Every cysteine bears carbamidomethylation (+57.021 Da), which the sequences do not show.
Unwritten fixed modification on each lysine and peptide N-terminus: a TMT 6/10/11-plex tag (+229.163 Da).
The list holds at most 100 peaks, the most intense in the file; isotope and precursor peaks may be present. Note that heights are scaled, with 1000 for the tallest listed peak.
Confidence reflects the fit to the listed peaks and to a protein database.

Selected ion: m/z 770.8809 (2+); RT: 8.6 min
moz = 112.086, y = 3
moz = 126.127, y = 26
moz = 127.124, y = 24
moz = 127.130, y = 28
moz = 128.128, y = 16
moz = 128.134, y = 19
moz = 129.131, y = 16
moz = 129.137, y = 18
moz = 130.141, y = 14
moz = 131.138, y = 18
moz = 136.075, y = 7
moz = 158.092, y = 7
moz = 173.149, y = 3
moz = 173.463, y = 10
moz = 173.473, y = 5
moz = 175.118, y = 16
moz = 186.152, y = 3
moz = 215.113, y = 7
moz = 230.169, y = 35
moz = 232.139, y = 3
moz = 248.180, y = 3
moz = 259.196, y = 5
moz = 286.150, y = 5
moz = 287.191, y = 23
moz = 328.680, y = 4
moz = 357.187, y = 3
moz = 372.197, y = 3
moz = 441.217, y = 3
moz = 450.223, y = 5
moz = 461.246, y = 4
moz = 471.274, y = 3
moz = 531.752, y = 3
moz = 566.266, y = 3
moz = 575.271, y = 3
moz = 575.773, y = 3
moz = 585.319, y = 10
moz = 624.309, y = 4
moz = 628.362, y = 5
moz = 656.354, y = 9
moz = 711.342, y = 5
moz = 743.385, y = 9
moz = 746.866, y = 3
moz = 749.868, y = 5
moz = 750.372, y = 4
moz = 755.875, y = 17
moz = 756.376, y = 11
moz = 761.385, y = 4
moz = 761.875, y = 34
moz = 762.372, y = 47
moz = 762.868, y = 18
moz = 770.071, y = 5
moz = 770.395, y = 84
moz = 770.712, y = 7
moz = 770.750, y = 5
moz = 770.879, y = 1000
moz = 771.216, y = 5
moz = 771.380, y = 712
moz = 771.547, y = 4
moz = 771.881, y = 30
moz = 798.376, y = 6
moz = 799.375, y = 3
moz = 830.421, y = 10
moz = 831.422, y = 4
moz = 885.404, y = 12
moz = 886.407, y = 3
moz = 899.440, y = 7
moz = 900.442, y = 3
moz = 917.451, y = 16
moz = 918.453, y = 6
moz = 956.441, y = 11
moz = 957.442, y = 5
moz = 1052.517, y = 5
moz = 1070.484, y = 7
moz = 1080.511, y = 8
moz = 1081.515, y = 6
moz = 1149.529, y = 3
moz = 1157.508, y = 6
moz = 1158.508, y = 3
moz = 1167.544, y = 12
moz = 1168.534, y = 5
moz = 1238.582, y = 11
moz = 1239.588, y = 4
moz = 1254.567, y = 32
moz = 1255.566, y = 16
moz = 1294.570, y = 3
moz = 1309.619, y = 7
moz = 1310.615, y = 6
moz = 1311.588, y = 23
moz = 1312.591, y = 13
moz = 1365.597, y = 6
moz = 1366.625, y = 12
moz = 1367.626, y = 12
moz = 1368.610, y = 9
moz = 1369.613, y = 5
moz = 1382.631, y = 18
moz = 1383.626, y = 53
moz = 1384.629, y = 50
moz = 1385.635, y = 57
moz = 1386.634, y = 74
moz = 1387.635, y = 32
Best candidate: GPSNASSSYSAAGR, probability 99%
Chemical formula: C60[13C]4H102N19[15N]O24; Error: -0.5 ppm; Cleavages seen: 13 of 13; Source protein: Uncharacterized protein (CTHT_0002420, G0RZB9); Protein positions: 304-317; Species: Chaetomium thermophilum; Observed mass: 1539.747 Da; Residues the ladder does not order: none
Fragment ions: 770.88 = p^2+ | 771.38 = p^2+ 13C | 762.37 = p-NH3^2+ | 230.17 = tag ion | 761.88 = p-H2O^2+ | 1254.57 = y13 | 771.88 = p^2+ 13C2 | 127.13 = tag reporter | 126.13 = tag reporter | 127.12 = tag reporter | 287.19 = b1 | 128.13 = tag reporter | 129.14 = tag reporter | 762.87 = p-NH3^2+ 13C | 131.14 = tag reporter | 1255.57 = y13 13C | 128.13 = tag reporter | 129.13 = tag reporter | 917.45 = b8 | 175.12 = y1 | 130.14 = tag reporter | 885.40 = y9 | 1167.54 = b10 | 1238.58 = b11 | 956.44 = y10 | 585.32 = b4 | 830.42 = b7 | 656.35 = b5 | 743.39 = b6 | 1080.51 = b9 | 1309.62 = b12 | 136.08 = immonium Y | 1070.48 = y11 | 215.11 = y2-NH3 | 158.09 = y1-NH3 | 899.44 = b8-H2O | 798.38 = y8 | 918.45 = b8 13C | 1157.51 = y12 | 1310.62 = b12 13C | 1081.52 = b9 13C | 259.20 = a1 | 286.15 = y3-NH3 | 1052.52 = a9 | 711.34 = y7 | 957.44 = y10 13C | 628.36 = a5 | 624.31 = y6 | 461.25 = y5 | 1239.59 = b11 13C | 831.42 = b7 13C | 112.09 = immonium R-NH3 | 886.41 = y9 13C | 1149.53 = b10-H2O | 471.27 = b3 | 357.19 = y4-NH3 | 1158.51 = y12 13C | 232.14 = y2 | 799.38 = y8 13C | 900.44 = b8-H2O 13C

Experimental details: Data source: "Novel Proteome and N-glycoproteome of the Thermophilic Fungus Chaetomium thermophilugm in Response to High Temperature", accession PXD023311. Sampled organism(s): Thermochaetoides thermophila. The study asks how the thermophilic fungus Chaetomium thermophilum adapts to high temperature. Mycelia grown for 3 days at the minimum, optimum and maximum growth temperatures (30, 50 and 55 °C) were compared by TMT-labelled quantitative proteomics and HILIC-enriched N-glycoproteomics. Conditions of this sample: strain: CGMCC 3.17990; material: mycelium; medium: CCM medium; time: 3 days growth; temperature: 30, 50 and 55 °C mixed in one TMT set; fraction: 6. The digesting enzyme was trypsin. Fragmentation: HCD; instrument: Q Exactive Plus.